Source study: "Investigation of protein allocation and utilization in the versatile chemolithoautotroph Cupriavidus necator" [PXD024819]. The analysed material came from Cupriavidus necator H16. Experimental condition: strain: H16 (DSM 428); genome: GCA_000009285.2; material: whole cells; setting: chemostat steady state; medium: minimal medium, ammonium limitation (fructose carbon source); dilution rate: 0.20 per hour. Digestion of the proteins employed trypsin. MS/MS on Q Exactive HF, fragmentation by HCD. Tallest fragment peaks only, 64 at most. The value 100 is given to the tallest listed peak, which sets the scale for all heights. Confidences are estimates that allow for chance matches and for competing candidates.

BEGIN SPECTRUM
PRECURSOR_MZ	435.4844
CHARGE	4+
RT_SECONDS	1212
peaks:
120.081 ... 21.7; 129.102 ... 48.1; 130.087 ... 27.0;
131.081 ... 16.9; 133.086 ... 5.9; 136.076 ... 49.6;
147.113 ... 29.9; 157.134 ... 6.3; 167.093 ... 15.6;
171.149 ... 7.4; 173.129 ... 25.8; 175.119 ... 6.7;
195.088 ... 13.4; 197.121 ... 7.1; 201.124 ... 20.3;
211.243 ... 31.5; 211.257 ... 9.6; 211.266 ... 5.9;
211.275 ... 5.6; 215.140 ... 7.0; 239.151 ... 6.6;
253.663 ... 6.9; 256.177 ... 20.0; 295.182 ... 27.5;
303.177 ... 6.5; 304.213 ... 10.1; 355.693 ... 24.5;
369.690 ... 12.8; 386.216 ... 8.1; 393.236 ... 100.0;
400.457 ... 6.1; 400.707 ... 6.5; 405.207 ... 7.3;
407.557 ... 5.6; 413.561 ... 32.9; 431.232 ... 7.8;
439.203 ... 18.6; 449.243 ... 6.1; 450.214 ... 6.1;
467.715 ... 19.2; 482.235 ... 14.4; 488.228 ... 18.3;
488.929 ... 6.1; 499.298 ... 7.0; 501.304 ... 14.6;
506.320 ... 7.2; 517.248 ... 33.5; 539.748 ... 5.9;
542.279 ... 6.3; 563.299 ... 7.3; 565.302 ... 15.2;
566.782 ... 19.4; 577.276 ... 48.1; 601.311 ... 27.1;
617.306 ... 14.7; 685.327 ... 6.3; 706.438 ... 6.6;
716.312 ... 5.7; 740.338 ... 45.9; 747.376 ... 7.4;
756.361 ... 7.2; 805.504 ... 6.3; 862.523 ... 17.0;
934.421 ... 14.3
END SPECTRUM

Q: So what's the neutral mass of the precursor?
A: The expression (m/z − 1.00728) × 4 evaluates to 1737.908 Da.

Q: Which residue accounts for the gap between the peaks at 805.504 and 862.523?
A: The gap equals 57.019 and corresponds to glycine (G), which has a residue mass of 57.021.

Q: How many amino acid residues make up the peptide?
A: Number of residues: 16.

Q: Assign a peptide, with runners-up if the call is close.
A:
#1 VRHITVVGHYGC[Carbamidomethyl]GGVK - 99%

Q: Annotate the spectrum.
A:
* 120.081 = b2-NH3²⁺
* 129.102 = y1-H2O
* 130.087 = y1-NH3
* 136.076 = imm Y
* 147.113 = y1
* 167.093 = GH-CO internal
* 173.129 = TV-CO internal
* 195.088 = GH internal
* 197.121 = b3²⁺
* 201.124 = TV internal
* 215.140 = IT internal
* 239.151 = b2-NH3
* 253.663 = b4²⁺
* 256.177 = b2
* 295.182 = b5-H2O²⁺
* 393.236 = b3
* 431.232 = p-NH3⁴⁺
* 439.203 = y8²⁺
* 467.715 = y9²⁺
* 506.320 = b4
* 517.248 = y10²⁺
* 566.782 = y11²⁺
* 577.276 = y6
* 617.306 = y12²⁺
* 706.438 = b6
* 740.338 = y7
* 747.376 = b14²⁺
* 805.504 = b7
* 862.523 = b8
* 934.421 = y9